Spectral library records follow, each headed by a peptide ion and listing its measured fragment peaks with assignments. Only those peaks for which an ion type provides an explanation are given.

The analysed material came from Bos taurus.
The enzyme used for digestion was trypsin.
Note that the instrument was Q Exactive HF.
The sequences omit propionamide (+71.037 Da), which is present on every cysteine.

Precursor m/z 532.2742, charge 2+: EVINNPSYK
84.045 [7] imm(E-H2O)
84.081 [8] imm(K-NH3)
86.097 [100] imm(L/I)
87.056 [3] imm(N)
102.056 [4] a1
129.102 [13] y1-H2O
130.086 [5] y1-NH3
136.076 [4] imm(Y)
147.113 [9] y1
201.124 [49] a2
211.108 [11] b2-H2O
228.135 [9] int. IN
229.092 [6] int. NN
229.118 [14] b2
310.175 [6] y2
324.192 [3] b3-H2O
342.175 [3] int. INN
397.207 [5] y3
418.216 [3] y7 2+
476.249 [3] y4-H2O
494.260 [30] y4
591.276 [3] y5-NH3
608.304 [13] y5
705.320 [6] y6-NH3
722.345 [31] y6
835.430 [18] y7
Probability: 0.99

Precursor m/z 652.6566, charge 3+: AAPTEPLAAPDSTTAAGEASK
143.082 [7] b2
147.113 [16] y1
310.138 [12] int. PTE-H2O
328.149 [8] int. PTE
359.171 [100] y8-NH3 2+
470.220 [7] b5
491.248 [16] y5
562.284 [14] y6
567.770 [18] y12 2+
603.281 [8] y13 2+
609.323 [10] int. PTEPLA
633.322 [17] y7
680.367 [10] b7
734.370 [19] y8
922.446 [10] y10
1037.476 [8] y11
1134.526 [15] y12
Probability: 0.99